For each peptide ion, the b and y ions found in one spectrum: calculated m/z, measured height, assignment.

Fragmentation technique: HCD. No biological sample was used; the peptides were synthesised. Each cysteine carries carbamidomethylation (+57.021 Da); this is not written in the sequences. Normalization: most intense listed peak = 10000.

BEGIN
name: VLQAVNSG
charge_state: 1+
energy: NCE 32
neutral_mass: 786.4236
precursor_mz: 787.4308
412.255  10000 b4;
341.218  8198 b3;
511.324  2000 b5;
213.160  1700 b2;
277.114  1100 y3;
625.367  500 b6;
447.220  400 y5;
575.278  400 y6;
712.399  300 b7;
163.071  200 y2;
376.183  200 y4
END

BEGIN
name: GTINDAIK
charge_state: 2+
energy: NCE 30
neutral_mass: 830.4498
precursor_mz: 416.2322
560.304  10000 y5;
673.388  8198 y6;
147.113  3301 y1;
159.076  3000 b2;
446.261  1899 y4;
331.234  1801 y3;
260.197  1700 y2;
386.203  600 b4;
337.198  500 y6 2+;
572.267  200 b6
END

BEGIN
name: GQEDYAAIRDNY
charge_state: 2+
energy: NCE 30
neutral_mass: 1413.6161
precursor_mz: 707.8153
822.410  10000 y7;
186.087  8413 b2;
751.373  8252 y6;
985.474  6191 y8;
1229.543  6191 y10;
567.252  4919 y4;
1100.501  4761 y9;
680.336  4126 y5;
430.157  1270 b4;
315.130  1111 b3;
182.081  635 y1;
593.220  476 b5;
735.294  476 b7;
664.257  317 b6
END

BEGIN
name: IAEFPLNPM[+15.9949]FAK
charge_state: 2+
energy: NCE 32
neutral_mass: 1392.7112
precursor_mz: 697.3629
185.128  10000 b2;
933.486  9600 y8;
314.171  8101 b3;
609.307  5498 y5;
467.247  4299 y8 2+;
723.349  2600 y6;
540.781  1700 y9 2+;
1080.555  1600 y9;
836.433  1300 y7;
1209.597  800 y10;
365.218  600 y3;
461.239  600 b4;
147.113  500 y1;
1280.634  500 y11;
218.150  300 y2;
512.254  200 y4;
558.292  200 b5;
785.419  100 b7
END

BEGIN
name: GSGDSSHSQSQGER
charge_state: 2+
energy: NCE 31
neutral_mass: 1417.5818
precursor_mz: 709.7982
791.364  10000 y7;
551.747  5400 y10 2+;
928.423  4399 y8;
637.771  4199 y12 2+;
704.332  3301 y6;
464.715  3201 y8 2+;
576.274  3201 y5;
628.232  3000 b7;
175.119  2400 y1;
508.231  2100 y9 2+;
715.264  1801 b8;
1015.455  1801 y9;
361.183  1400 y3;
609.261  1400 y11 2+;
843.323  1200 b9;
489.242  600 y4;
1244.477  600 b13;
681.287  500 y13 2+;
930.355  500 b10;
1058.413  500 b11;
1102.487  500 y10;
145.061  200 b2
END

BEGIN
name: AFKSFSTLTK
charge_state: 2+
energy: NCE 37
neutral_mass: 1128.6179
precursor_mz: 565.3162
783.425  10000 y7;
248.160  5898 y2;
147.113  3401 y1;
911.520  3201 y8;
696.393  2700 y6;
549.324  2500 y5;
456.263  2400 y8 2+;
361.245  1899 y3;
462.292  1600 y4;
219.113  1200 b2;
434.240  1100 b4;
529.798  400 y9 2+;
769.388  400 b7;
347.208  300 b3;
581.308  200 b5;
882.472  200 b8;
1058.588  200 y9;
492.263  100 b9 2+;
668.340  100 b6
END

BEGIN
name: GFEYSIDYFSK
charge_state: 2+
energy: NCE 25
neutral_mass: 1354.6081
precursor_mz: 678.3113
859.420  10000 y7;
1022.483  9702 y8;
205.097  7998 b2;
334.140  4900 b3;
1151.526  4700 y9;
659.304  4500 y5;
772.388  3201 y6;
544.277  1700 y4;
381.213  1500 y3;
234.145  1400 y2;
497.203  600 b4;
584.235  600 b5;
147.113  400 y1;
430.213  400 y7 2+;
511.745  300 y8 2+;
576.266  300 y9 2+;
649.801  200 y10 2+;
697.319  100 b6
END

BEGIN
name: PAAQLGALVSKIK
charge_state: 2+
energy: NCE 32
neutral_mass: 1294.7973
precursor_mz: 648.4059
815.535  10000 y8;
928.619  5698 y9;
169.097  5601 b2;
368.193  5498 b4;
240.134  4500 b3;
1127.715  3701 y11;
481.277  2600 b5;
475.324  2500 y4;
1056.678  2200 y10;
564.361  2100 y11 2+;
147.113  1899 y1;
260.197  1600 y2;
687.476  1500 y6;
1198.752  1500 y12;
821.488  1400 b9;
574.392  1300 y5;
758.513  1300 y7;
609.336  1200 b7;
388.292  1100 y3;
599.880  1100 y12 2+;
722.420  1000 b8;
908.520  800 b10;
575.353  700 b12 2+;
1036.615  500 b11;
528.842  400 y10 2+;
1149.699  400 b12;
538.298  300 b6
END

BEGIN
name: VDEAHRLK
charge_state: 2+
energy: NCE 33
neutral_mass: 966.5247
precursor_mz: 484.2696
434.735  10000 y7 2+;
868.464  7402 y7;
624.394  6401 y5;
753.437  6201 y6;
553.357  5898 y4;
215.103  5298 b2;
377.222  5000 y6 2+;
147.113  2800 y1;
416.298  2600 y3;
344.145  2100 b3;
312.701  1899 y5 2+;
277.182  1300 y4 2+;
708.342  1100 b6;
411.217  800 b7 2+;
354.675  600 b6 2+;
260.197  500 y2
END

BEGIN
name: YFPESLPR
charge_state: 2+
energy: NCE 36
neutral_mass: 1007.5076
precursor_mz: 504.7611
698.383  10000 y6;
472.288  6499 y4;
601.330  4900 y5;
349.695  3201 y6 2+;
272.172  1000 y2;
175.119  500 y1;
311.139  300 b2;
385.256  300 y3;
845.452  200 y7
END

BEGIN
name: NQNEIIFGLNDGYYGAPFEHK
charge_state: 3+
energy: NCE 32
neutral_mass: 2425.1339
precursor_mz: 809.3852
657.336  10000 y5;
785.394  7598 y7;
948.457  6499 y8;
243.109  5200 b2;
284.172  3701 y2;
486.194  3401 b4;
1168.542  3000 y10;
1111.521  2600 y9;
556.264  2400 y9 2+;
857.897  2300 y15 2+;
728.373  2100 y6;
1397.612  1899 y12;
1283.569  1801 y11;
599.278  1700 b5;
914.439  1100 y16 2+;
560.283  1000 y4;
712.362  1000 b6;
784.362  1000 y14 2+;
413.214  700 y3;
474.732  700 y8 2+;
147.113  400 y1;
699.310  400 y12 2+;
1029.536  400 b9;
1567.718  400 y14;
329.171  300 y5 2+;
859.431  300 b7;
916.452  300 b8;
970.981  300 y17 2+
END

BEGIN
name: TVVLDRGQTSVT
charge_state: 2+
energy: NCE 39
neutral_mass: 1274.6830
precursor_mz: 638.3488
201.123  10000 b2;
1075.574  1801 y10;
300.192  1500 b3;
120.066  1300 y1;
219.134  1000 y2;
976.506  1000 y9;
1057.564  800 b10;
863.422  500 y8;
869.484  500 b8;
748.395  400 y7;
684.404  300 b6;
970.532  200 b9
END

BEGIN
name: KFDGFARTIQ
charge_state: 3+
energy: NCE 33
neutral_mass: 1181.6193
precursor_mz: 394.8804
147.076  10000 y1;
462.240  4678 b8 2+;
411.716  4030 b7 2+;
588.346  3225 y5;
517.309  1936 y4;
391.198  1452 b3;
276.171  1290 b2;
518.782  1290 b9 2+;
595.287  968 b5;
260.160  322 y2;
666.325  322 b6;
923.473  322 b8;
735.415  161 y6;
822.426  161 b7
END

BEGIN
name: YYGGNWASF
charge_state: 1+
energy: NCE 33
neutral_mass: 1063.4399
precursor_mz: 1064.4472
441.177  10000 b4;
741.299  6895 b6;
327.134  6035 b2;
555.220  5518 b5;
384.155  3621 b3;
253.118  3103 y2;
812.336  3103 b7;
166.086  1724 y1;
324.155  1035 y3
END